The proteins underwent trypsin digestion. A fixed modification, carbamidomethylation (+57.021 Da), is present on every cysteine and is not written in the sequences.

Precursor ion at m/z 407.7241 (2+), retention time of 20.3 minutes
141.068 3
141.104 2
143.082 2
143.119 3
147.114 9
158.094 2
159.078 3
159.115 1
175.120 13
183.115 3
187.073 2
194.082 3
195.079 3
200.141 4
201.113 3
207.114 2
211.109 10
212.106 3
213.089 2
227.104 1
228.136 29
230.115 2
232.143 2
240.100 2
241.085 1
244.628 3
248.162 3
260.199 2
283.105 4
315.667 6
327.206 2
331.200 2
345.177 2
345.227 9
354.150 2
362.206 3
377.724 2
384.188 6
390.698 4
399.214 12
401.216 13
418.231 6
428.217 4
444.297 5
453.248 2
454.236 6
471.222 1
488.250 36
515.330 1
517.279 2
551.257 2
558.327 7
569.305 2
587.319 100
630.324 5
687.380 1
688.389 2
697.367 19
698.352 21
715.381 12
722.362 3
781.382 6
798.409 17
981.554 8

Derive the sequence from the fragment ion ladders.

The neutral mass is 813.434 Da for the 2+ precursor at m/z 407.7241.

Beginning at water plus a proton (19.018), read the y ions from the C-terminus:
y1 175.120: +156.102 = R
y3 401.216: +226.096 = a gap (could be E + P, in either order)
y4 488.250: +87.034 = S
y5 587.319: +99.069 = V
y6 715.381: +128.062 = Q
Subtract the last y ion from the whole peptide (MH+): 99.06 = V

Take a proton (1.007) as the start and read the b series from the N-terminus:
b2 228.136: +227.129 = a gap (could be A + R, or L/I + N, or Q + V, in either order)
b3 327.206: +99.070 = V

So far the sequence reads VQVS{226.096}R, with masses in place of the unread parts.

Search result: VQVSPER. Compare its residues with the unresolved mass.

Gap 226.096 -> PE (226.095)
Whole peptide: calculated 813.434 Da, measured 813.434.

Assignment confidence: 0.99
Annotated peaks:
- 587.319: y5
- 488.250: y4
- 228.136: b2
- 698.352: y6-NH3
- 697.367: y6-H2O
- 175.120: y1
- 401.216: y3
- 715.381: y6
- 399.214: prec-NH3++
- 211.109: b2-NH3
- 384.188: y3-NH3
- 200.141: a2
- 244.628: y4++
- 569.305: y5-H2O
- 158.094: y1-NH3
- 327.206: b3
- 227.104: int. PE
- 471.222: y4-NH3